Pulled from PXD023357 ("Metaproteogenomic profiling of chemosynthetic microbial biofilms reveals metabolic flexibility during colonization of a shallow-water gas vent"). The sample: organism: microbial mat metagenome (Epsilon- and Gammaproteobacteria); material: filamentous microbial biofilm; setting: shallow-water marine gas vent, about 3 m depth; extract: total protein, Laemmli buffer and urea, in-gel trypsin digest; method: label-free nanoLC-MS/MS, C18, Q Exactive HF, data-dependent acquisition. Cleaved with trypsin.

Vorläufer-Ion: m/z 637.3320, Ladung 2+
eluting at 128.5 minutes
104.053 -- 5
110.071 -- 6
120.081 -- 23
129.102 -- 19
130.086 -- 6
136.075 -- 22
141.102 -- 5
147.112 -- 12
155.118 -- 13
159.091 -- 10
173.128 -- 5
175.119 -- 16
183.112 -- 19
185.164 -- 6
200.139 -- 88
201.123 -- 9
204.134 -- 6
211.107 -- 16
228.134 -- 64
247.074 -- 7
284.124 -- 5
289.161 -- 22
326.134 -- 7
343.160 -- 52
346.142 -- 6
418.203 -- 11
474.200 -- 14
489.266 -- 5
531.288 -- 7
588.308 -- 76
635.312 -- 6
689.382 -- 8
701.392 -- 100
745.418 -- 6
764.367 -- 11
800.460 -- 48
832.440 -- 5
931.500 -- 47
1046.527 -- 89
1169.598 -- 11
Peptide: NLDMVLGLENR (0.99)
Modified residues: none
Precursor mass error: -0.1 ppm
Share of listed intensity explained: 76%
Backbone bonds with an ion: 9 of 10
Measured neutral mass: 1272.649 Da
Residues the ladder does not order: N1-L2
Interpreted peaks:
y1 +R 175.119
y2 +N 289.161
y3 +E 418.203
y4 +L 531.288
y5 +G 588.308
y6 +L 701.392
y7 +V 800.460
y8 +M 931.500
y9 +D 1046.527
b2 +NL 228.134
b3 +D 343.160
b4 +M 474.200
b2-NH3 211.107
b3-NH3 326.134
a2 200.139
internal DM 247.074
internal DMV 346.142
imm(M) 104.053